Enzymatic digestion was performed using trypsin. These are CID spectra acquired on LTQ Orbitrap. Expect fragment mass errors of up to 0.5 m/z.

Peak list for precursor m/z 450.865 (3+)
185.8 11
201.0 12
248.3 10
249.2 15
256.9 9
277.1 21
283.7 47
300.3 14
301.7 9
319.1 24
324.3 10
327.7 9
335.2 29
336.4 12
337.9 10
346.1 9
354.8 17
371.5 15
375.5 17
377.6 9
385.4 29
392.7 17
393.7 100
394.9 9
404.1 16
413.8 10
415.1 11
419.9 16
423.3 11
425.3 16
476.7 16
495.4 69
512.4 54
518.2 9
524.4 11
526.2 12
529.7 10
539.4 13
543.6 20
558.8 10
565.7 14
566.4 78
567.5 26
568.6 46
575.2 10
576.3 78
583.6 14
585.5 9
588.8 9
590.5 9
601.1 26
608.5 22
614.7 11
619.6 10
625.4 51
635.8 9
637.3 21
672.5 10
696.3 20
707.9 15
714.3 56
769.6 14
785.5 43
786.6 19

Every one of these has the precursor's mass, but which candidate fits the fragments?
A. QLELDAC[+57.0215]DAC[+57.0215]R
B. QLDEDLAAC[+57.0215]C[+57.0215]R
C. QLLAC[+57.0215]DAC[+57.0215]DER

B. b and y ions matched in the spectrum: 2 for A, 11 for B and 1 for C.

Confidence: very high
Fragment annotation:
  393.7 b7²⁺
  566.4 y4
  495.4 y3
  714.3 b6
  283.7 y4²⁺
  785.5 b7
  335.2 y2
  601.1 b5
  567.5 y4 13C
  319.1 y5²⁺
  637.3 y5
  786.6 b7 13C
  588.8 b10²⁺